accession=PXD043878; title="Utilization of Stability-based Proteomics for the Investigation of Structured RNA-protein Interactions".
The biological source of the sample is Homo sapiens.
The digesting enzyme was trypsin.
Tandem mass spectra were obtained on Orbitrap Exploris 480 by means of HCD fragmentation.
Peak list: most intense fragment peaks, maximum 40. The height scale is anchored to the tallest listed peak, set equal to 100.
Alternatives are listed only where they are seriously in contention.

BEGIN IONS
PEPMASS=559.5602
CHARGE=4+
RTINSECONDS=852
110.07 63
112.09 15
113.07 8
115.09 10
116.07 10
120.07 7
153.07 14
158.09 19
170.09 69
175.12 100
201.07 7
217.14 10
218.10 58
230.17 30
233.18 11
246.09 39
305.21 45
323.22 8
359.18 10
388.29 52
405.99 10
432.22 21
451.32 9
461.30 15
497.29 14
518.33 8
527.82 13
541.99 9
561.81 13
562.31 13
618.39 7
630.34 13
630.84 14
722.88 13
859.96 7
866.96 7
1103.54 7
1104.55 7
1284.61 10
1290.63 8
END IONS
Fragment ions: y1 (175.12), y4 (432.22), y6(2+) (497.29), y7(2+) (561.81), y8(2+) (630.34), y10(2+) (722.88), b2 (246.09), b3 (359.18), y1-NH3 (158.09), a2 (218.10), internal-K[TMTpro]GQ (618.39), imm. H (110.07), imm. R-NH3 (112.09), whole tag (305.21), y7(2+) M+1 (562.31), y8(2+) M+1 (630.84)
Best candidate: NMLK[TMTpro]GQHEK[TMTpro]EAADR
Estimated confidence: almost certain
Alternatives: none
Theoretical neutral mass: 2234.2087 Da
Precursor mass error: +1.3 ppm
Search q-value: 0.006
Protein: PC4 and SFRS1-interacting protein (PSIP1, O75475)
Protein positions: 301-314
Species: Homo sapiens